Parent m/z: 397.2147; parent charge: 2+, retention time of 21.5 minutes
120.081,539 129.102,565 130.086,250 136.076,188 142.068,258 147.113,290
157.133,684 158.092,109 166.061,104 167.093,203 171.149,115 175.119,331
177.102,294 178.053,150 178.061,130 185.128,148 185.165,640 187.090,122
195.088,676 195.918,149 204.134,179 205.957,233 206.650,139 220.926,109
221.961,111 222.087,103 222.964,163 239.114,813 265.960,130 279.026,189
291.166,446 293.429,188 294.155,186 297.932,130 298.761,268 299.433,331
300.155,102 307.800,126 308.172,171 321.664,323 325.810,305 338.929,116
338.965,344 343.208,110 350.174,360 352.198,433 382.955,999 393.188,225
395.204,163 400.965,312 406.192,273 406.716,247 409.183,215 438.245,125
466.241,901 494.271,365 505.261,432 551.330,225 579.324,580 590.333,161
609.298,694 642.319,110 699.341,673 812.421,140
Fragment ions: y1 +R 175.119, y3 +GY 395.204, y4 +V 494.271, y5 +D 609.298, b2 +AI 185.128, b3 +D 300.155, y1-NH3 158.092, a2 157.133, Imm-Y 136.076
Peptide: AIDVGYR [35%]; or other [65%]
Measured neutral mass: 792.415 Da

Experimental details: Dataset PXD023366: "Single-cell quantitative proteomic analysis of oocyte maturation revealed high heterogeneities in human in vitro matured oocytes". The sample is from Homo sapiens. Experimental condition: material: oocyte (single cell); time: germinal vesicle stage; treatment: none (immature). The protease used was trypsin. Run on Q Exactive HF, fragmented with HCD.